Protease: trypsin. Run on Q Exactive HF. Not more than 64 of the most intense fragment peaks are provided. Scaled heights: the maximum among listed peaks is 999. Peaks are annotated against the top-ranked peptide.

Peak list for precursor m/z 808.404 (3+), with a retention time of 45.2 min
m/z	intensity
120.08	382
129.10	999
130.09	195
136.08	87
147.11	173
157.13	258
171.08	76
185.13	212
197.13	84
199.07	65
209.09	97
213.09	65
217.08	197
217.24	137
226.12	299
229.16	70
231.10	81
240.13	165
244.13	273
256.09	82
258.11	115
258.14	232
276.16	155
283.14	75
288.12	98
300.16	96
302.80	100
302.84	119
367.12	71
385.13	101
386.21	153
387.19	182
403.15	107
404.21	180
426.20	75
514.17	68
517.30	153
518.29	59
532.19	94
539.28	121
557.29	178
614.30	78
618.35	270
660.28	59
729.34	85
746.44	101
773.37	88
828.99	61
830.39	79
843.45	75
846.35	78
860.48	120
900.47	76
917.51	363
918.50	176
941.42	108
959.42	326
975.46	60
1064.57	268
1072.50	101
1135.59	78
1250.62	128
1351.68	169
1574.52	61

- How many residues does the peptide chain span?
  22 residues long.

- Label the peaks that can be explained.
  y1+ 147.11 | y2+ 276.16 | y3+ 404.21 | y4+ 517.30 | y5+ 618.35 | y6+ 746.44 | y7+ 860.48 | y8+ 917.51 | y9+ 1064.57 | y10+ 1135.59 | y11+ 1250.62 | y12+ 1351.68 | b2+ 185.13 | b3+ 300.16 | b5+ 557.29 | b7+ 729.34 | b8+ 830.39 | b9+ 959.42 | b10+ 1072.50 | y1-H2O+ 129.10 | y1-NH3+ 130.09 | y2-H2O+ 258.14 | y3-H2O+ 386.21 | y3-NH3+ 387.19 | y7-NH3+ 843.45 | y8-NH3+ 900.47 | b5-H2O+ 539.28 | b9-H2O+ 941.42 | a2+ 157.13 | int. DT-H2O 199.07 | int. TE-H2O 213.09 | int. DT 217.08 | int. TE 231.10 | int. DK 244.13 | int. QE 258.11 | int. TDA 288.12 | int. EGDT 403.15 | immonium F 120.08

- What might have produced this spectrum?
  LADKEGDTEITDAFGNKTIQEK
Chance of being right: 99%
Also possible: n/a

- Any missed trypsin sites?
  The sequence shows 2: after K4 and K17.

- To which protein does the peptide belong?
  Elongation factor 3 (ALT_3142, A0AAN4PGB8, Aspergillus lentulus), residues 1011 to 1032; it is shared, with other genes numbering 1.

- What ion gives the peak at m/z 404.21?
  The signal at m/z 404.21 is annotated y3+: the last 3 residues (QEK), charge 1+.

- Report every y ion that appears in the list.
  y1, y2, y3, y4, y5, y6, y7, y8, y9, y10, y11 and y12.